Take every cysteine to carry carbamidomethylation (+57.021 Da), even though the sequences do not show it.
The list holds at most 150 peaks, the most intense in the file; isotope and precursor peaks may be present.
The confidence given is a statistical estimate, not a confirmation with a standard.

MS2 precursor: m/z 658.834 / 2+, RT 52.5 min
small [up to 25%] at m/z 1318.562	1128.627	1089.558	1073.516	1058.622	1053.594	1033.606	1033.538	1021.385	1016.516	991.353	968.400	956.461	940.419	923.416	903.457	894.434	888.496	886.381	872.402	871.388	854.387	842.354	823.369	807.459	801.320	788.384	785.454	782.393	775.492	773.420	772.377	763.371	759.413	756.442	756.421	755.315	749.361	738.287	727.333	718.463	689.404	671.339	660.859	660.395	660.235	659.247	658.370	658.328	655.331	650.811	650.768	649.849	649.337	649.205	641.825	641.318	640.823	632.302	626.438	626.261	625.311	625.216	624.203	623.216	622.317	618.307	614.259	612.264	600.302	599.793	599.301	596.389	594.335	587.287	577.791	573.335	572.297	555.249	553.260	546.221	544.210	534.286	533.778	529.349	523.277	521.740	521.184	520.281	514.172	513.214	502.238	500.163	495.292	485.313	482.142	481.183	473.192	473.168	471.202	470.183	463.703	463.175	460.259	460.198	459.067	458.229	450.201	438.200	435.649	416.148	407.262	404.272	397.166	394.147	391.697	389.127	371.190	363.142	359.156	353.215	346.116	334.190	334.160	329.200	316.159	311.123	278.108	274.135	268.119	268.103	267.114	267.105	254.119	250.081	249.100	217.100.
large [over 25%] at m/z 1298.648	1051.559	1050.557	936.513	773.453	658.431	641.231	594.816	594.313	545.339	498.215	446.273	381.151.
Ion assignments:
446.27  y4
545.34  y5
773.45  y7
936.51  y8
1050.56  y9
594.31  y10(2+)
267.11  b2
381.15  b3
544.21  b4
871.39  b7
316.16  y3-17
756.42  y7-17
1033.54  y9-17
249.10  b2-18
363.14  b3-18
641.23  b5-18
Proposed peptide: EHNYDIVLGTR
P(correct): 99%
Alternative assignments: n/a
Mods: none
Formula: C57H89N17O19
Theoretical neutral mass: 1315.6521 Da
Explained intensity: 26%
Source protein: Dolichol-phosphate mannosyltransferase (dpm1, O14466)
Location: 114-124
Protein's organism: Schizosaccharomyces pombe
Order not fixed by the main ion series: D5-I6, L8-R11

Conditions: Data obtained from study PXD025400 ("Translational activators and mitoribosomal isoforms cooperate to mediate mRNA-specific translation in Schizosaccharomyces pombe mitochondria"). Species: Schizosaccharomyces pombe 927. Sample details: material: mitochondria; extract: anti-cMyc immunoprecipitate. Proteolysis was carried out with trypsin. Acquired on timsTOF Pro.